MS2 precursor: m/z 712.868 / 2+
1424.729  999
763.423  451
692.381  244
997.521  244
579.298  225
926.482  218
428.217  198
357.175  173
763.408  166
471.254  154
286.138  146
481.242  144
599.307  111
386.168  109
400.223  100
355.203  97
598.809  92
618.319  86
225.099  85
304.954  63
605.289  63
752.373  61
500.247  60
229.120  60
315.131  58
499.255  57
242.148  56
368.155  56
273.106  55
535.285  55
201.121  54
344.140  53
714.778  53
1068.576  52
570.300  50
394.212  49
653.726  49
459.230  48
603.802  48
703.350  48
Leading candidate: DLGAAAYAISHHAK
Probability: 0.99
Also possible: n/a
PTMs: none
Formula: C63H97N19O19
Monoisotopic mass: 1423.7208 Da
Share of listed intensity explained: 75%
Bond coverage: 9 of 13
Source protein: FAD-dependent dehydrogenase (CCNA_01490, A0A0H3C7H0)
Location: 317-330
Observed mass: 1423.721 Da
Order taken from the database: D1-L2, S10-H11, H12-K14
Matched peaks: y3 355.203, y5 579.298, y6 692.381, y7 763.423, y8 926.482, y9 997.521, y10 1068.576, y11^2 570.300, y12^2 598.809, b2 229.120, b3 286.138, b4 357.175, b5 428.217, b6 499.255, b6-H2O 481.242, a2 201.121, a6 471.254, p 1424.729, int(SH) 225.099, int(LGA) 242.148, y12^2 iso1 599.307

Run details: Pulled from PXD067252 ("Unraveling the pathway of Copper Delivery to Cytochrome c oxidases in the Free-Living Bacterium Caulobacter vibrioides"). Material from Caulobacter vibrioides NA1000 was analysed. Experimental condition: strain: NA1000; material: whole cells. The enzyme used for digestion was trypsin. MS used: timsTOF Pro.